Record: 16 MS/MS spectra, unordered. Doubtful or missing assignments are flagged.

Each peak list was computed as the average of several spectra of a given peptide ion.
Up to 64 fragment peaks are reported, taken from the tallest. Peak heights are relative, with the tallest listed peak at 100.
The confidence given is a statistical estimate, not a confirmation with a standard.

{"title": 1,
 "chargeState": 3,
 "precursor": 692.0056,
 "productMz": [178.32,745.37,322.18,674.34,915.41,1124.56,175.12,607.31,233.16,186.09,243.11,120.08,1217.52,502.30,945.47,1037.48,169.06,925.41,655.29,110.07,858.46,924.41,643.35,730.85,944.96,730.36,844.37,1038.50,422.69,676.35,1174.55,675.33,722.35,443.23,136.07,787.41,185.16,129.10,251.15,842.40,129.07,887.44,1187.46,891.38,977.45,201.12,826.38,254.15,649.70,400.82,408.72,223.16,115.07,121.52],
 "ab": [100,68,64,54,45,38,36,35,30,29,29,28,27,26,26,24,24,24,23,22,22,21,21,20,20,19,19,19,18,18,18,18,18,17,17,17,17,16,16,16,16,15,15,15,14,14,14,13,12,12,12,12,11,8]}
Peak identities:
110.07 immonium H
120.08 immonium F
169.06 b2-NH3
175.12 y1
186.09 b2
243.11 b3
322.18 y2
607.31 y5
722.35 y6
730.36 y13++
730.85 y13++ iso1
842.40 y15-NH3++
924.41 y8
925.41 y8 iso1
944.96 y17++
945.47 y17++ iso1
1037.48 b10
1038.50 b10 iso1
1174.55 y10
Call: GQGMQILATHLSDN(+0.98)AVDFR (confident, 99%)

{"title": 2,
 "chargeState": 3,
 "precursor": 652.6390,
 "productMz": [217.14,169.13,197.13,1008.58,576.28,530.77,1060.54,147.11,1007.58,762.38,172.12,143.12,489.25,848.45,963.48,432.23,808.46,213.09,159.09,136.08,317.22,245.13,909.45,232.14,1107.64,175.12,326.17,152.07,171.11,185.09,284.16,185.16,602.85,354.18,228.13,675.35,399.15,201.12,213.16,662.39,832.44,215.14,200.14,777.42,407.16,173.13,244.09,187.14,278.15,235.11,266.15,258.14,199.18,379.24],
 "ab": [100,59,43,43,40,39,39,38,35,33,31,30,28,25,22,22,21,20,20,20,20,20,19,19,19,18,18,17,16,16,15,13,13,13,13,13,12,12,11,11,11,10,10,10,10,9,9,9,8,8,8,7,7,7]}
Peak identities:
143.12 a2
147.11 y1
171.11 b2
245.13 y5++
258.14 b3
278.15 y2
354.18 b4-H2O
432.23 y4
489.25 y5
576.28 y6
675.35 y7
762.38 y8
909.45 y9
Call: GISNLN(+0.98)NMAMFSVSGPGMK (possible, 50%); GISNLNN(+0.98)MAMFSVSGPGMK (possible, 45%); GISN(+0.98)LNNMAMFSVSGPGMK (unlikely, 5%)

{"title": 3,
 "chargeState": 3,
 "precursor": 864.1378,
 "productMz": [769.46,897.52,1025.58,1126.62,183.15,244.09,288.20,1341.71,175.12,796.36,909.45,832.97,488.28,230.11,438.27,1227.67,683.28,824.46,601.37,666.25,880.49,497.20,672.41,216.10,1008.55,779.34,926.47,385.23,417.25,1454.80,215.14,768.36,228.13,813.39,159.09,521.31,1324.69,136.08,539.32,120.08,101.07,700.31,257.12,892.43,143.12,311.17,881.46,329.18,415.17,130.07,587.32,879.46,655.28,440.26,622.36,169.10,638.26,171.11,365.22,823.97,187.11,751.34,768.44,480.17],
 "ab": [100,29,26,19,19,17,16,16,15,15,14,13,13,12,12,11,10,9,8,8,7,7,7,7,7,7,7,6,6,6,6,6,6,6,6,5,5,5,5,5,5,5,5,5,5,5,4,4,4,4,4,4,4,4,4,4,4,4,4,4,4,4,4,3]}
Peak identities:
101.07 immonium Q
143.12 a2
159.09 immonium W
169.10 PA internal
171.11 b2
175.12 y1
216.10 NT internal
228.13 LN internal
230.11 TQ internal
257.12 QQ internal
288.20 y2
311.17 LNT-H2O internal
329.18 LNT internal
385.23 y7++
415.17 NNW internal
417.25 y3
438.27 PLLN internal
440.26 y8-H2O++
488.28 y4
497.20 b5-NH3
539.32 PLLNT internal
601.37 y5
672.41 y6
683.28 b6-NH3
700.31 b6
769.46 y7
796.36 b7-NH3
813.39 b7
823.97 y15-H2O++
824.46 y15-NH3++
832.97 y15++
880.49 y8-NH3
897.52 y8
909.45 b8-NH3
926.47 b8
1008.55 y9-NH3
1025.58 y9
1126.62 y10
1227.67 y11
1324.69 y12-NH3
1341.71 y12
1454.80 y13
Call: GLDNNWLIPLLNTTQQPALAELR (confident, 99%)

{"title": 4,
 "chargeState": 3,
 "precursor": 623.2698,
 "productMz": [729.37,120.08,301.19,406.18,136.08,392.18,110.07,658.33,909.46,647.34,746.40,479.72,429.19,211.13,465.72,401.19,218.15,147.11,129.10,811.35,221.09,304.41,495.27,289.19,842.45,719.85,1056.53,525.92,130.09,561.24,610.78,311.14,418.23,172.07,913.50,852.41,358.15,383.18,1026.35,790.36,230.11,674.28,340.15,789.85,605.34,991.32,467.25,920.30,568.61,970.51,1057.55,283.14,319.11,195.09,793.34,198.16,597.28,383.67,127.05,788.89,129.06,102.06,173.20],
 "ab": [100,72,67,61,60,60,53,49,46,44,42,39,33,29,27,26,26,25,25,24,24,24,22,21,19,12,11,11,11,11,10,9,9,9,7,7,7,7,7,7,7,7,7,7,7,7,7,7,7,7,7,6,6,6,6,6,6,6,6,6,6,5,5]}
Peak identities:
102.06 immonium E
110.07 immonium H
129.10 y1-H2O
130.09 y1-NH3
136.08 immonium Y
147.11 y1
172.07 b2
301.19 y3
319.11 b3
358.15 YGH internal
429.19 AYGH internal
495.27 y5
658.33 y6
729.37 y7
842.45 y8
913.50 y9
970.51 y10
1026.35 b10
Call: GNM(+15.99)TSEM(+15.99)DGAIAYGHPGK (confident, 99%)

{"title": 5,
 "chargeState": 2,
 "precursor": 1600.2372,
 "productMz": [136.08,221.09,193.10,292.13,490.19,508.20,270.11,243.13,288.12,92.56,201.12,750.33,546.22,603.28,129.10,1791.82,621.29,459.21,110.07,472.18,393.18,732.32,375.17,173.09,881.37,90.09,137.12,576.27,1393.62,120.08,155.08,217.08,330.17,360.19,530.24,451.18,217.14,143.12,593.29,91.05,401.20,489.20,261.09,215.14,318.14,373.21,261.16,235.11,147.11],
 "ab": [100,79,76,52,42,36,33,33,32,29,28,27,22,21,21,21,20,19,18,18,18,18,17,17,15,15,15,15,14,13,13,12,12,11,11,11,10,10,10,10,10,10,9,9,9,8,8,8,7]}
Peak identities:
110.07 immonium H
120.08 immonium F
129.10 y1-H2O
136.08 immonium Y
147.11 y1
155.08 AT-H2O internal
173.09 AT internal
193.10 a2
215.14 IE-CO internal
217.08 TD internal
221.09 b2
235.11 YA internal
243.13 IE internal
261.09 EM internal
270.11 ATD-H2O internal
288.12 ATD internal
292.13 b3
330.17 TDI internal
375.17 b4-H2O
393.18 b4
401.20 ATDI internal
451.18 YATD internal
459.21 TDIE internal
489.20 DIEM internal
490.19 b5-H2O
508.20 b5
593.29 a6
603.28 b6-H2O
621.29 b6
732.32 b7-H2O
750.33 b7
881.37 b8
1393.62 y11
Call: GYATDIEMIGIEDGIVEFHRNNETTSC(+57.02)K (probable, 90%)

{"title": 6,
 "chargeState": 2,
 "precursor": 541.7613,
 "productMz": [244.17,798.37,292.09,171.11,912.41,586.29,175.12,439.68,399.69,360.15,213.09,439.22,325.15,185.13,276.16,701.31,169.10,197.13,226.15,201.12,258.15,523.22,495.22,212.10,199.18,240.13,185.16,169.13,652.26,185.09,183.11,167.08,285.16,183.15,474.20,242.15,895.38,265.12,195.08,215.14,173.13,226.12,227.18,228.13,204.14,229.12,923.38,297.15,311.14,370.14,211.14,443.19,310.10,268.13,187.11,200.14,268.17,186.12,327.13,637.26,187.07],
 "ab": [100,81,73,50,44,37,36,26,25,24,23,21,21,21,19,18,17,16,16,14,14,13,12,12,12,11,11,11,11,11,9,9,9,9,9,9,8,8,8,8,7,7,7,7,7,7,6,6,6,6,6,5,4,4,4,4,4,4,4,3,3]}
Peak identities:
171.11 b2
258.15 y2-H2O
268.13 b3-NH3
276.16 y2
285.16 b3
327.13 NPD internal
360.15 PDF internal
399.69 y6++
439.22 y3
474.20 NPDF internal
523.22 PDFY internal
586.29 y4
652.26 PDFYE internal
701.31 y5
798.37 y6
895.38 y7-NH3
912.41 y7
Call: GINPDFYEK (confident, 99%)

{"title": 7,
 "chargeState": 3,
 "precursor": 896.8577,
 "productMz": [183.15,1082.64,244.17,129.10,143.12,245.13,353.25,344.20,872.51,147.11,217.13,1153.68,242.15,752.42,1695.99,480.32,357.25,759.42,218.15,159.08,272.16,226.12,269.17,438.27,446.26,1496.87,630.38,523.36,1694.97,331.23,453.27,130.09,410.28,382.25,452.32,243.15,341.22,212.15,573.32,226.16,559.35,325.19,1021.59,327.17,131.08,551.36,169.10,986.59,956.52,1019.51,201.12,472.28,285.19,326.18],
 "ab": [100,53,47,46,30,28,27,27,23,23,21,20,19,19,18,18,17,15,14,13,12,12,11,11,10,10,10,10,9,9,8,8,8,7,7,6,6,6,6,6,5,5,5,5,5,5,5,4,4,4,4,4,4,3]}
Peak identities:
129.10 y1-H2O
130.09 y1-NH3
143.12 a2
147.11 y1
201.12 y2-NH3
218.15 y2
331.23 y3
344.20 PFV internal
410.28 a5
438.27 b5
446.26 y4
453.27 PLLE internal
480.32 PLGLV internal
523.36 a6
551.36 b6
559.35 y5
630.38 y6
759.42 y7
872.51 y8
1021.59 b20-NH3++
1082.64 y10
1153.68 y11
1496.87 y14
1694.97 y16
1695.99 y16 iso1
Call: GLPLGLVTN(+0.98)KPTPFVAPLLEALDIAK (confident, 99%)

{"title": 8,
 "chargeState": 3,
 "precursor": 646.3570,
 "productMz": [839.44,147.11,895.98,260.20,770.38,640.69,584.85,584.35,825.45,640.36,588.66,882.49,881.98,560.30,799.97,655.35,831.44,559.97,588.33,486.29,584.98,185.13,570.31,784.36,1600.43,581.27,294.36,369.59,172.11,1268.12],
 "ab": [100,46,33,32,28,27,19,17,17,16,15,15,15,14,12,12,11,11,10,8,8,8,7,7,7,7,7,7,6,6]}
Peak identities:
147.11 y1
260.20 y2
486.29 y4
570.31 b10++
584.35 y10++
584.85 y10++ iso1
640.36 p-H2O+++
640.69 p-NH3+++
655.35 b6
770.38 b7
825.45 y14-NH3++
839.44 b15++
881.98 y15-H2O++
882.49 y15-NH3++
895.98 b16++
Call: GVNRLDDVNRPKSPEIK (probable, 90%)

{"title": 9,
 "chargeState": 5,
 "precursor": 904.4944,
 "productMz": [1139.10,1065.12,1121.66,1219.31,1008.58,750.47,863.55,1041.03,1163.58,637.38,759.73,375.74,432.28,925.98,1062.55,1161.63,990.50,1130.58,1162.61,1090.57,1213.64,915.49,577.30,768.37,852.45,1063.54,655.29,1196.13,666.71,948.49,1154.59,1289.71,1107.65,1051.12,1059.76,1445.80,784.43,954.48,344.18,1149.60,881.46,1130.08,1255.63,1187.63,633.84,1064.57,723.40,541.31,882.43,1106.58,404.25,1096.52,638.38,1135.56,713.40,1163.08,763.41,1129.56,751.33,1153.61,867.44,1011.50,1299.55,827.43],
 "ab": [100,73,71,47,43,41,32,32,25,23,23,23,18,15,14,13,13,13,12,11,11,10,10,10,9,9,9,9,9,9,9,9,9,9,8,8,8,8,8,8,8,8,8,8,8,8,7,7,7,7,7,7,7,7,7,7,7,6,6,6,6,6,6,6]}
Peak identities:
375.74 b7++
404.25 y4
432.28 b8++
541.31 y5
637.38 b6
713.40 y7
750.47 b7
759.73 y21+++
784.43 y8
852.45 y16++
863.55 b8
915.49 y9
925.98 y17++
990.50 y18++
1008.58 b18++
1041.03 y19++
1062.55 y10
1063.54 y10 iso1
1065.12 b19++
1090.57 y20++
1121.66 b20++
1130.08 y21-H2O++
1130.58 y21-NH3++
1139.10 y21++
1161.63 y11
1219.31 y33+++
1289.71 y12
Call: GRPIVNLLPLEQDERITAILPVTEFEEGVKVFMATAHGTVK (confident, 99%)

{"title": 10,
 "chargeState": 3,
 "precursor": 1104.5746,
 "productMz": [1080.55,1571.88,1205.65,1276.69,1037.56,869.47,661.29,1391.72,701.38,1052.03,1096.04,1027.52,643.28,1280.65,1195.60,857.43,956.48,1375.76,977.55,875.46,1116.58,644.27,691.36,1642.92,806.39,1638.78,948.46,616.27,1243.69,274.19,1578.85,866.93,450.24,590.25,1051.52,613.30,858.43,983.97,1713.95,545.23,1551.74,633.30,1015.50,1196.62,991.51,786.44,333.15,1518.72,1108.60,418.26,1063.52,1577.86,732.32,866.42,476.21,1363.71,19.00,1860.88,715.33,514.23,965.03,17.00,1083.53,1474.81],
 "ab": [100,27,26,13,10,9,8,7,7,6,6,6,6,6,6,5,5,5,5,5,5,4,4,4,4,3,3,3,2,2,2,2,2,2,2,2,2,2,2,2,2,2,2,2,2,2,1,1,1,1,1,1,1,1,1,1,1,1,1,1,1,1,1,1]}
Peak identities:
333.15 FGQ internal
701.38 y6
786.44 y16++
869.47 y8
1037.56 y10
1063.52 b10-NH3
1080.55 b10
1108.60 y11
1116.58 y23++
1205.65 y12
1276.69 y13
1375.76 y14
1474.81 y15
1571.88 y16
1642.92 y17
1713.95 y18
Call: GM(+15.99)LSLGVSYRFGQGEAAPVVAPAPAPAPEVQTK (probable, 90%)

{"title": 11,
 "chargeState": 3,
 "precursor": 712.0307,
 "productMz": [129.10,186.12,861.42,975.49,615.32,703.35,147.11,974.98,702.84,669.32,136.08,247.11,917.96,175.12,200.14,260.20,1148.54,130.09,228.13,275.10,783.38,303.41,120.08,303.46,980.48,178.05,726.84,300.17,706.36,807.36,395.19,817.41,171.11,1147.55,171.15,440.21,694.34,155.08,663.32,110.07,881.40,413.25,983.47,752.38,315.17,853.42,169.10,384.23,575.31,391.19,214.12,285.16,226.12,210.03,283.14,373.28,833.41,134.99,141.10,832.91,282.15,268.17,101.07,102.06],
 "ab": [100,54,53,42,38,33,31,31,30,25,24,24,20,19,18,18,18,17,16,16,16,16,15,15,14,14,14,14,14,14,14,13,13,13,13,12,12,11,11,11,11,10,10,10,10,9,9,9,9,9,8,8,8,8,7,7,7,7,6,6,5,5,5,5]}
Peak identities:
102.06 immonium E
129.10 y1-H2O
130.09 y1-NH3
136.08 immonium Y
147.11 y1
169.10 b2-NH3
186.12 b2
260.20 y2
282.15 b3-H2O
283.14 b3-NH3
285.16 NLG internal
300.17 b3
373.28 y3
384.23 NLGV internal
413.25 b4
669.32 y11++
706.36 p-NH3+++
726.84 y12++
783.38 y13++
832.91 y14++
833.41 y14++ iso1
861.42 y15++
881.40 b16++
917.96 y16++
974.98 y17++
975.49 y17++ iso1
Call: GKNLGVIN(+0.98)GRNYDDEDILK (probable, 95%)

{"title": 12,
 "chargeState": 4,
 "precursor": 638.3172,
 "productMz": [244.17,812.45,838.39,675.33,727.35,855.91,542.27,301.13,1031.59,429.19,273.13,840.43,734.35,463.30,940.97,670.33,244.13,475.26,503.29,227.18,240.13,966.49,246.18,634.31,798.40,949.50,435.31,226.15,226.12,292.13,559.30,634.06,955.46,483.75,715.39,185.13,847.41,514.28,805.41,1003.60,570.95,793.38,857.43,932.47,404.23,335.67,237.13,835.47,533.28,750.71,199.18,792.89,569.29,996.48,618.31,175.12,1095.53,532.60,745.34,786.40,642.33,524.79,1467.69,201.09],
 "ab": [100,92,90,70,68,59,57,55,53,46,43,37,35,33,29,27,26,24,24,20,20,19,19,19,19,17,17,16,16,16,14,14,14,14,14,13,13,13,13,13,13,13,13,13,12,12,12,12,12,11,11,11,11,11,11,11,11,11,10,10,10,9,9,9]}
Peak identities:
185.13 AL internal
201.09 AE internal
244.13 N(+0.98)K internal
246.18 y2
273.13 a2
292.13 YGA internal
301.13 b2
335.67 b6++
429.19 b4
483.75 y8++
503.29 y4
514.28 a5
532.60 y14+++
533.28 b10-H2O++
542.27 b5
570.95 y15+++
618.31 y5
634.06 p-NH3++++
634.31 y11++
642.33 b12++
670.33 b6
675.33 y6
727.35 b7
734.35 y13++
750.71 y21+++
792.89 b15++
793.38 b15++ iso1
798.40 y14++
812.45 a8
838.39 y7
840.43 b8
847.41 y15-NH3++
855.91 y15++
940.97 y17++
955.46 b9
966.49 y8
996.48 y18-NH3++
1095.53 y9
1467.69 y13
Call: HYGALQGLN(+0.98)KAETAEKYGDEQVK (confident, 99%)

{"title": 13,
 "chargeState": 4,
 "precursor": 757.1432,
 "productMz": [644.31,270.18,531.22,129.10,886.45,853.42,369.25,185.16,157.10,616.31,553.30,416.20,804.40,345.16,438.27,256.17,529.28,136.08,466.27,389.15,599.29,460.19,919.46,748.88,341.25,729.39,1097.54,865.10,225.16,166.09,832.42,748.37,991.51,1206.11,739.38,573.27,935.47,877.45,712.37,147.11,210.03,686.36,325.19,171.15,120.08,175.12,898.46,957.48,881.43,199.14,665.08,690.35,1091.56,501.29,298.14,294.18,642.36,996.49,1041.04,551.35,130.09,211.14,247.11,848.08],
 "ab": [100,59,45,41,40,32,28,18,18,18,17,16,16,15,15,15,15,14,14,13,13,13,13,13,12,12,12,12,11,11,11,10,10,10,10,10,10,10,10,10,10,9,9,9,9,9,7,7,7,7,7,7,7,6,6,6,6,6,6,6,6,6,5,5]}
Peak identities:
120.08 immonium F
129.10 a2
130.09 y1-NH3
147.11 y1
157.10 b2
270.18 b3
294.18 y2
341.25 a4
369.25 b4
466.27 y4
551.35 b6-CH4SO
712.37 b7-NH3
729.39 b7
804.40 y22+++
853.42 y23+++
877.45 y16++
886.45 y24+++
919.46 y25+++
991.51 y18++
996.49 y9
1041.04 y19++
1091.56 y20++
1097.54 y10
1206.11 y22++
Call: GVLVVM(+15.99)NDTVLDGRDVTKTNTTDVATFK (confident, 99%)

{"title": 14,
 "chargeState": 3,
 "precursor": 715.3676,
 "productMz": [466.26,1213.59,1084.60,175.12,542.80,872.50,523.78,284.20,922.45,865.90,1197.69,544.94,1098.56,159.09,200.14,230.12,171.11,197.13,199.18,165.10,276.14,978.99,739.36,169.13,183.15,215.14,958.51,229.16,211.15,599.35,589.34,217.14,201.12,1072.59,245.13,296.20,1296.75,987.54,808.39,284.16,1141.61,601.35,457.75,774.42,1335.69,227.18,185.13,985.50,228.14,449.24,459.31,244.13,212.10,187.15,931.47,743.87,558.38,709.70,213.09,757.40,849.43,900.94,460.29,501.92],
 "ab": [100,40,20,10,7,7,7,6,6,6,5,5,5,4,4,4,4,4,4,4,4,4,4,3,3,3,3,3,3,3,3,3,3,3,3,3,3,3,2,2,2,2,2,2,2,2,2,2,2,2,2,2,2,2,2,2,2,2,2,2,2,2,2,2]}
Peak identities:
159.09 immonium W
165.10 y3-H2O++
171.11 b2
175.12 y1
187.15 LT-CO internal
197.13 LT-H2O internal
199.18 LL-CO internal
215.14 LT internal
227.18 LL internal
284.20 b3
457.75 y7-NH3++
460.29 y4
466.26 y7++
523.78 y8++
589.34 y5
709.70 p-NH3+++
743.87 y11-NH3++
808.39 y12-NH3++
865.90 y13-NH3++
922.45 y14-NH3++
978.99 y15-NH3++
985.50 b16++
1098.56 b9
1213.59 b10
Call: GLLLDEWRDDWRELTAR (probable, 90%)

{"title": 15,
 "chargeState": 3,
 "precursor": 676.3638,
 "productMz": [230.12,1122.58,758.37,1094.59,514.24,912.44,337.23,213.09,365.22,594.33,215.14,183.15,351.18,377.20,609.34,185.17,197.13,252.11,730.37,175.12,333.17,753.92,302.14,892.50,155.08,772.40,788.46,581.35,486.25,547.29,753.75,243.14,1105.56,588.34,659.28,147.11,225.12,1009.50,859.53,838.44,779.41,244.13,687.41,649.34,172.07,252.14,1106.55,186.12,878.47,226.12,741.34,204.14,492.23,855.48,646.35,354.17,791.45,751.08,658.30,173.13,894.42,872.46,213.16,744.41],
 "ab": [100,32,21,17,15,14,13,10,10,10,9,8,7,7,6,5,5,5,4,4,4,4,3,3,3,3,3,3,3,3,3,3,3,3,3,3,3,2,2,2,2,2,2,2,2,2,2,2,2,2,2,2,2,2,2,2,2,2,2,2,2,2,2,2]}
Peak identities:
147.11 y1
172.07 b2
186.12 y2-H2O
204.14 y2
588.34 y6
687.41 y7
788.46 y8
791.45 y15-NH3++
855.48 y16-NH3++
Call: GNEQQVNLDKLTVAALEGK (probable, 90%)

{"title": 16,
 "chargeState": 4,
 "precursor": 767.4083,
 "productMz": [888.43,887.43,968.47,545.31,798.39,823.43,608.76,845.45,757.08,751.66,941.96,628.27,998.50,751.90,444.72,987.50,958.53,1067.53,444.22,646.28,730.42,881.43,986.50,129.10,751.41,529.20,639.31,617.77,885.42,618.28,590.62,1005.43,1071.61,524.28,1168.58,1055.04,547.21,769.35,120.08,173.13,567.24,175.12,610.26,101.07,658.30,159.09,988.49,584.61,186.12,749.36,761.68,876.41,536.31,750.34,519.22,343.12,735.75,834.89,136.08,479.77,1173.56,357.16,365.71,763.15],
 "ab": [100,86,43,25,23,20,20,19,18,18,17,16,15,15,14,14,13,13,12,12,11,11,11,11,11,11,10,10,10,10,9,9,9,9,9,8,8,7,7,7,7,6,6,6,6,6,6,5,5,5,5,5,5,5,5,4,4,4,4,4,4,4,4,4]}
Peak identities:
101.07 immonium Q
175.12 y1
365.71 y7++
479.77 y9++
536.31 y10++
545.31 y5
590.62 b16+++
730.42 y7
751.41 p-CH4SO++++
751.66 p-CH4SO++++ iso1
751.90 p-CH4SO++++ iso2
757.08 y21+++
763.15 p-NH3++++
769.35 b14-NH3++
798.39 b7
834.89 b15++
845.45 y8
876.41 b16-H2O++
885.42 b16++
941.96 b17++
958.53 y9
998.50 b18++
1055.04 b19++
1071.61 y10
Call: GNNRQIDIRGM(+15.99)GPENTLILIDGKPVSSR (probable, 90%)

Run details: The origin of the sample is Escherichia coli. The fragments were produced by HCD.